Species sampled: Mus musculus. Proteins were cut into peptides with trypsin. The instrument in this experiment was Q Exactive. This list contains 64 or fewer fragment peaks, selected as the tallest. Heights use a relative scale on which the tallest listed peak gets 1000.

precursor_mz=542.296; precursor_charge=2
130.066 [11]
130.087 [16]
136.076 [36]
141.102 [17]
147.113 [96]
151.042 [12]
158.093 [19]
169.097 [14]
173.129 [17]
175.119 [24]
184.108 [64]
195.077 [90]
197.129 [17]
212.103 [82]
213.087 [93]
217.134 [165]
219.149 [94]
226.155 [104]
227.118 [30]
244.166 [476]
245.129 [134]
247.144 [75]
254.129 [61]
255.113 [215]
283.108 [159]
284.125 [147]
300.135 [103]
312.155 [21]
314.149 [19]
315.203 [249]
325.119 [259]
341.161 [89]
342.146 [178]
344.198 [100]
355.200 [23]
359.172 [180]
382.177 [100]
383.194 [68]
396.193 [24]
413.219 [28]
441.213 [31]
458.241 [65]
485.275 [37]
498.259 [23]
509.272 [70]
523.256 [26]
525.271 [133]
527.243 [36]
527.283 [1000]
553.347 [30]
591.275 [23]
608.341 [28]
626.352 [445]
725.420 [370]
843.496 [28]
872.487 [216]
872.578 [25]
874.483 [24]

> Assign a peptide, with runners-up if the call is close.
NPFVVPDAPK
Chance of being right: 99%
Close rivals: none close

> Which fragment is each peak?
m/z 527.283: y5
m/z 244.166: y2
m/z 626.352: y6
m/z 725.420: y7
m/z 315.203: y3
m/z 872.487: y8
m/z 359.172: b3
m/z 342.146: b3-NH3
m/z 217.134: internal PF-CO
m/z 284.125: internal PDA
m/z 245.129: internal PF
m/z 226.155: y2-H2O
m/z 344.198: internal PFV
m/z 147.113: y1
m/z 219.149: internal FV-CO
m/z 213.087: internal PD
m/z 195.077: b2-NH3
m/z 341.161: b3-H2O
m/z 212.103: b2
m/z 247.144: internal FV
m/z 509.272: y5-H2O
m/z 383.194: internal VPDA
m/z 458.241: b4
m/z 184.108: a2
m/z 485.275: y9^2
m/z 441.213: b4-NH3
m/z 608.341: y6-H2O
m/z 312.155: internal VPD
m/z 141.102: internal AP-CO
m/z 197.129: internal VP
m/z 130.087: y1-NH3
m/z 169.097: internal AP

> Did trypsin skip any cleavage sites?
Missed cleavages: none.

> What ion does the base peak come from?
Identity of m/z 527.283: y5 - the last 5 residues (PDAPK), charge 1+.

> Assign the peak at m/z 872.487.
The signal at m/z 872.487 is annotated y8: the last 8 residues (FVVPDAPK), charge 1+.